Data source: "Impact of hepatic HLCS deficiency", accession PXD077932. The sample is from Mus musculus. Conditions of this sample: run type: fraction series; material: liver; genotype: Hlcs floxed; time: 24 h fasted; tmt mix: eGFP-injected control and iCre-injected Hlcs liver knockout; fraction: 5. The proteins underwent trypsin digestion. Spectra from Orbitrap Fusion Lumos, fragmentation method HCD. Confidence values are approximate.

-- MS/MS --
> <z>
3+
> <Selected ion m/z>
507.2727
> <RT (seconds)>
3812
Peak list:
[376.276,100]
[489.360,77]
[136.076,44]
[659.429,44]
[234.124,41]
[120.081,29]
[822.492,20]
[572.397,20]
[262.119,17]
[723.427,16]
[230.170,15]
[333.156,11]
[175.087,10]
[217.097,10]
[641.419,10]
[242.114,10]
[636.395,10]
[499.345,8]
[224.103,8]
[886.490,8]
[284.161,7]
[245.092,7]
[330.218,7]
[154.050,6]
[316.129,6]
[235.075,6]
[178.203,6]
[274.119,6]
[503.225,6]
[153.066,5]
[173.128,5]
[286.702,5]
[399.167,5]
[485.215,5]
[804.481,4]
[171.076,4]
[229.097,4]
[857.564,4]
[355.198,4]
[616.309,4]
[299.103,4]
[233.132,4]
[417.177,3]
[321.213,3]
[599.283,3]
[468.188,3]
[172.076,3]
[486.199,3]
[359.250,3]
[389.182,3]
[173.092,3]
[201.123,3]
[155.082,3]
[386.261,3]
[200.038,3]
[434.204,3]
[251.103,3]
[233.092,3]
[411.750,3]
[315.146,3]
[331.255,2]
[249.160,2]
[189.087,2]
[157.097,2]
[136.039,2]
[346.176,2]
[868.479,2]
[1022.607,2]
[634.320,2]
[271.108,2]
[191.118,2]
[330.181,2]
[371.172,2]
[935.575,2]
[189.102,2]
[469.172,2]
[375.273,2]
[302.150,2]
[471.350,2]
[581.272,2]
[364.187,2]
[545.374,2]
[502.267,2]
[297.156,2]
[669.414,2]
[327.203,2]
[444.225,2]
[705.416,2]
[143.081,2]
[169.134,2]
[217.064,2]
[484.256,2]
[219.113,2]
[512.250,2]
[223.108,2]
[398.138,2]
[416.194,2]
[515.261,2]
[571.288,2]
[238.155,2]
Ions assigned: 376.28 is y1, 489.36 is y2, 136.08 is Y immonium, 659.43 is y4-CH4SO, 234.12 is a2, 120.08 is F immonium, 822.49 is y5-CH4SO, 572.40 is y3-CH4SO, 262.12 is b2, 723.43 is y4, 230.17 is cleaved tag, 333.16 is b3, 636.40 is y3, 886.49 is y5, 245.09 is b2-NH3, 316.13 is b3-NH3, 235.08 is int(SM[Oxidation]), 503.23 is b5-H2O, 173.13 is int(SL-CO), 171.08 is int(TS-H2O), 616.31 is b6-H2O, 417.18 is b4-NH3, 359.25 is y1-NH3, 173.09 is int(AT), 201.12 is int(SL), 155.08 is int(AT-H2O), 434.20 is b4, 251.10 is int(YS), 233.09 is int(YS-H2O), 315.15 is b3-H2O, 189.09 is int(TS), 346.18 is int(SLY-H2O), 868.48 is y5-H2O, 1022.61 is y7-CH4SO, 634.32 is b6, 191.12 is int(FA-CO), 935.58 is y6-CH4SO, 471.35 is y2-H2O, 364.19 is int(SLY), 705.42 is y4-H2O, 217.06 is int(SM[Oxidation]-H2O), 219.11 is int(FA), 223.11 is int(YS-CO), 398.14 is int(YSM[Oxidation]), 416.19 is b4-H2O
Peptide call: NFATSLYSM[Oxidation]IK[TMT6plex]
Probability correct: 0.99
Mods: oxidation on M9 and a TMT 6/10/11-plex tag on K11; Mass error: +0.5 ppm; Backbone bonds with an ion: 8 of 10; From protein: Annexin A5 (Anxa5, P48036); Precursor neutral mass: 1518.796 Da